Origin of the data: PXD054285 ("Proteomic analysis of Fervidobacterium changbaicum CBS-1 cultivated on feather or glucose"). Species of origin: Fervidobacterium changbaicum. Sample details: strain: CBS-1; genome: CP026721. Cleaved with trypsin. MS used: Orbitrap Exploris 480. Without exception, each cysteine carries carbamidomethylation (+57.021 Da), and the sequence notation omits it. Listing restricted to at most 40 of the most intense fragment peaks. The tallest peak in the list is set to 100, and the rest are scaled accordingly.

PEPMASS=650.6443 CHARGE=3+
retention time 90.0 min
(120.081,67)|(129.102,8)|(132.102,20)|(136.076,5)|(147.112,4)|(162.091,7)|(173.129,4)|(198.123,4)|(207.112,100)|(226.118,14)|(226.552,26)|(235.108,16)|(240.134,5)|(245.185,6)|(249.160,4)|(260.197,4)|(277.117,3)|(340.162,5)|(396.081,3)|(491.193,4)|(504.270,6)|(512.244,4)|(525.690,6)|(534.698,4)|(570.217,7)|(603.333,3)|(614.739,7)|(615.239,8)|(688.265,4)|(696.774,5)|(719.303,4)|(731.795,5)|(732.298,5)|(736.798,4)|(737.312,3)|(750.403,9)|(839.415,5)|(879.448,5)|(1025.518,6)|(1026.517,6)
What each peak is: 147.112 [y(1) +K], 260.197 [y(2) +L], 504.270 [y(4) +DE], 603.333 [y(5) +V], 750.403 [y(6) +F], 879.448 [y(7) +E], 1026.517 [y(8) +F], 129.102 [y(1)-H2O], 235.108 [a(2)], 120.081 [immonium F]
Rank 1: FDEKEFQFEFVDELK
Conf.: 0.99
Modifications: none; Calculated monoisotopic mass: 1948.9095 Da; Error: +0.8 ppm; Backbone bonds with an ion: 7 of 14; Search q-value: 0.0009; Taxon: Fervidobacterium changbaicum; Neutral mass: 1948.911 Da